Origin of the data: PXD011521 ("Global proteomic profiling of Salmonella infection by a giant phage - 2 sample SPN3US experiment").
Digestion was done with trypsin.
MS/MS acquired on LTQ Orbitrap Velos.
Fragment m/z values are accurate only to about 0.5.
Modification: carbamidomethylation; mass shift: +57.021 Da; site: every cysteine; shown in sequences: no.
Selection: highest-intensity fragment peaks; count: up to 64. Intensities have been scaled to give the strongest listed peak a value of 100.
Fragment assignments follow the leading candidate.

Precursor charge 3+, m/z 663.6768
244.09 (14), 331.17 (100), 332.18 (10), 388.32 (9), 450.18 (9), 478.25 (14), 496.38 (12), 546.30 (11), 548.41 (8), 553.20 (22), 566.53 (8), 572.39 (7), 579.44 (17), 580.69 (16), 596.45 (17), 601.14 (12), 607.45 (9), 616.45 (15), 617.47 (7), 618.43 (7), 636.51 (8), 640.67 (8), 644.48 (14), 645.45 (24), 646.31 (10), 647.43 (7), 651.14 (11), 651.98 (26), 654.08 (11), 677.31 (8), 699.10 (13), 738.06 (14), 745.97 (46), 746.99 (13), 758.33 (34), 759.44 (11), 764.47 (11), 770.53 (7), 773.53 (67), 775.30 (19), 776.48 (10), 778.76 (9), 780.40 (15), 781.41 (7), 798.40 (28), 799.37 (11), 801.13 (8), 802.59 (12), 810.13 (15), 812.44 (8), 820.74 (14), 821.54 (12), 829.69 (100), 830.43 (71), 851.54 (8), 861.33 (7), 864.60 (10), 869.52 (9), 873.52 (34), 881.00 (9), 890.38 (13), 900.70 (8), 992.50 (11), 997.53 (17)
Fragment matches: 244.09 = y2; 331.17 = y3; 596.45 = y11(2+); 607.45 = b11-H2O(2+); 616.45 = b11(2+); 644.48 = y6; 738.06 = b13(2+); 758.33 = y7; 759.44 = y7+i; 764.47 = b14-H2O(2+); 773.53 = b14(2+); 780.40 = b7-H2O; 798.40 = b7; 799.37 = b7+i; 810.13 = y15(2+); 812.44 = y8-NH3; 829.69 = b15(2+); 851.54 = b8-H2O; 864.60 = b16-H2O(2+); 869.52 = b8; 873.52 = b16(2+); 992.50 = y9; 997.53 = b9
Call: EQISQLVAQYANEALSPK, very strong, 99%
Elemental formula: C87H141N23O30
Monoisotopic mass: 1988.0215 Da
Error: -6.5 ppm
Matched intensity: 50%
Cleavages seen: 10 of 17
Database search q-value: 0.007
Precursor neutral mass: 1988.009 Da
Order taken from the database: E1-I3, S4-V7, Y10-A11, P17-K18